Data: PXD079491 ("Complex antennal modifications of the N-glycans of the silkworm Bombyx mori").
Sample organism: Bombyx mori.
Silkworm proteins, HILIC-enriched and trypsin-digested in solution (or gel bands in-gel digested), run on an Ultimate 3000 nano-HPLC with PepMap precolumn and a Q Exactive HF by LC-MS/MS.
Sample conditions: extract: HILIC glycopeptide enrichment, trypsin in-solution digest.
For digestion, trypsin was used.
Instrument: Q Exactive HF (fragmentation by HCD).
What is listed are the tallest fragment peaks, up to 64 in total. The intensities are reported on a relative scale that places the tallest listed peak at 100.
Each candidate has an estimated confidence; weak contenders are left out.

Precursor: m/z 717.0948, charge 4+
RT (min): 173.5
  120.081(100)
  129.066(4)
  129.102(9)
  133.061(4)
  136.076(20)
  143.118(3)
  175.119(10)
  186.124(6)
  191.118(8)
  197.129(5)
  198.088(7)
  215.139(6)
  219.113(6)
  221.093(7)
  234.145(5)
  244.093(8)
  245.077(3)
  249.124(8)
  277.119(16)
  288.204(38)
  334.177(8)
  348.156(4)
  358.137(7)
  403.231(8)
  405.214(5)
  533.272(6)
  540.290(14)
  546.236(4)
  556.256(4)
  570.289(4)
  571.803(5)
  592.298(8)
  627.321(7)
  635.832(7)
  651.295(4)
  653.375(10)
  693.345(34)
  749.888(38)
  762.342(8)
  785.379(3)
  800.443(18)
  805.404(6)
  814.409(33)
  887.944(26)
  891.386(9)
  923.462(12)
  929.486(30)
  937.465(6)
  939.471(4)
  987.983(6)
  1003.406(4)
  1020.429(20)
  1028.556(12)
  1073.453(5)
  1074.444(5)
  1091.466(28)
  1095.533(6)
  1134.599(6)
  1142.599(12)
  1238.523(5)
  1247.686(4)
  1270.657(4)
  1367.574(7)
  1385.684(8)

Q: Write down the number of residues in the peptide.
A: 25 residues long.

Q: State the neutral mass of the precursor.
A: The calculation (m/z − 1.00728) × 4 returns 2864.350 Da.

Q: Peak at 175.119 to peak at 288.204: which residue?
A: Measured gap 113.085 versus residue mass 113.084: a match to leucine or isoleucine (L/I).

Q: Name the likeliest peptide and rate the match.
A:
1. YGLAGANDEEAFEIDQNVEFLHDIR (99%)

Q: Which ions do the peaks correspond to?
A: 120.081 is imm(F) | 288.204 is y2 | 749.888 is y12(2+) | 693.345 is y11(2+) | 814.409 is y13(2+) | 929.486 is y7 | 1091.466 is b11 | 887.944 is y14(2+) | 1020.429 is b10 | 136.076 is imm(Y) | 800.443 is y6 | 277.119 is internal FE | 540.290 is y4 | 1142.599 is y9 | 923.462 is y15(2+) | 1028.556 is y8 | 653.375 is y5 | 175.119 is y1 | 891.386 is b9 | 334.177 is b3 | 244.093 is internal DQ | 592.298 is y14(3+) | 762.342 is b8 | 1385.684 is y11 | 403.231 is y3 | 249.124 is internal FE-28 | 191.118 is internal AF-28 | 358.137 is internal DQN | 627.321 is y10-17(2+) | 635.832 is y10(2+) | 221.093 is b2 | 1367.574 is b13 | 805.404 is y13-18(2+) | 987.983 is y16(2+) | 533.272 is b6 | 219.113 is internal AF | 405.214 is b4 | 571.803 is y9(2+) | 1074.444 is b11-17 | 1073.453 is b11-18 | 348.156 is internal EAF | 1270.657 is y10 | 129.066 is internal AG | 1003.406 is b10-17 | 245.077 is internal DE

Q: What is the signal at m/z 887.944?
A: At m/z 887.944 the ion is y14(2+), which denotes the last 14 residues (FEIDQNVEFLHDIR), charge 2+.

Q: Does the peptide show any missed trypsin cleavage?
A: Count: 0.

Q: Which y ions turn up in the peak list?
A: y1, y2, y3, y4, y5, y6, y7, y8, y9, y10, y11, y12, y13, y14, y15 and y16.